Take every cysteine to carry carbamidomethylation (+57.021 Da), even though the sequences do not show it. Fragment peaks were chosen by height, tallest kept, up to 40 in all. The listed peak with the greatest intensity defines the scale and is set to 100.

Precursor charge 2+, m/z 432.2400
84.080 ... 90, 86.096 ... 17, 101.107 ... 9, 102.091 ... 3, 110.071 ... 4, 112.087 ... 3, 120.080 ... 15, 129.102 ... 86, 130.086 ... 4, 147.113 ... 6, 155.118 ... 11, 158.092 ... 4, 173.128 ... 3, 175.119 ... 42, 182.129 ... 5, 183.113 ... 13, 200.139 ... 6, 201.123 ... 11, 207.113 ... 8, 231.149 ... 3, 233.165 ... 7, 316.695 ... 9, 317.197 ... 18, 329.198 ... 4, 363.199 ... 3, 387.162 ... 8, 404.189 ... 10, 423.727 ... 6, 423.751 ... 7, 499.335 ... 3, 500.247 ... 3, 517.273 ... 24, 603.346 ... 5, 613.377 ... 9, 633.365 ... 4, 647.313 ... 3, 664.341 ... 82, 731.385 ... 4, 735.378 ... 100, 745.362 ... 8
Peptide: KAFLNDR
Certainty: very high, 99%
Close rivals: none found
Modifications: none | Precursor mass error: -0.8 ppm | Bond coverage: 5 of 6 | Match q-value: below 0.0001 | Observed mass: 862.465 Da | Order taken from the database: N5-D6
Identified fragments:
ion	m/z
imm K-17	84.080
imm L/I	86.096
a1	101.107
imm R-17	112.087
imm F	120.080
y1-17	158.092
y1	175.119
b2-18	182.129
b2-17	183.113
b2	200.139
b3-18	329.198
y3-17	387.162
y3	404.189
p-17^2	423.727
y4-17	500.247
y4	517.273
y5-17	647.313
y5	664.341
y6	735.378

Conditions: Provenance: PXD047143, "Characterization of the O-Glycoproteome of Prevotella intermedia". The biological material was derived from Prevotella intermedia ATCC 25611 = DSM 20706. Protease used: trypsin. Spectrometer: Orbitrap Fusion Lumos.